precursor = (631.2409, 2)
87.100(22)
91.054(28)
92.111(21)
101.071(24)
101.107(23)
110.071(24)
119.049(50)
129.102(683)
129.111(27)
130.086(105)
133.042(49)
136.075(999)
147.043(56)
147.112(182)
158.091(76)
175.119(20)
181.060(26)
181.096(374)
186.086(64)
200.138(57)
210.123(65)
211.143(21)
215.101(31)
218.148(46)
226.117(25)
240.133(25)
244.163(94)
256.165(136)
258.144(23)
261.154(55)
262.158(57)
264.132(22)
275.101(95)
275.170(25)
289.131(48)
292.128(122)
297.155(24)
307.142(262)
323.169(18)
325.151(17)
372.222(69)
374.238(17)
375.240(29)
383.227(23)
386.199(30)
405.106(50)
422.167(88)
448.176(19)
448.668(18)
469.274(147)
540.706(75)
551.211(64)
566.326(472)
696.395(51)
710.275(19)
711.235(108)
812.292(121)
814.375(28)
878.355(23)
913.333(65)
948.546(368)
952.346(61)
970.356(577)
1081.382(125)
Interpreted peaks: 147.112 (y1 +K), 307.142 (y2 +C[Carbamidomethyl]), 422.167 (y3 +D), 551.211 (y4 +E), 711.235 (y5 +C[Carbamidomethyl]), 812.292 (y6 +T), 913.333 (y7 +T), 970.356 (y8 +G), 292.128 (b2 +YQ), 129.102 (y1-18), 130.086 (y1-17), 289.131 (y2-18), 952.346 (y8-18), 1081.382 (y9-17), 540.706 (y9-18^2), 275.101 (b2-17), 264.132 (a2), 158.091 (int QG-28), 186.086 (int QG), 405.106 (int C[Carbamidomethyl]ED), 101.071 (imm(Q)), 101.107 (imm(K)), 133.042 (imm(C(cam))), 136.075 (imm(Y))
Possible sequences: {"YQGTTC[Carbamidomethyl]EDC[Carbamidomethyl]K": "90%"}
Theoretical neutral mass: 1260.4751 Da | Intensity explained: 60% | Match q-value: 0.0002 | Order not shown by the fragments: Y1-Q2

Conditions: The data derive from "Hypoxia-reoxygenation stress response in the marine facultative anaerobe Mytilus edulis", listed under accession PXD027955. The material is from Mytilus edulis. Sample conditions: material: digestive gland mitochondria; extract: phosphoprotein enrichment; treatment: normoxic control. Digestion protease: trypsin. Spectrometer: Q Exactive.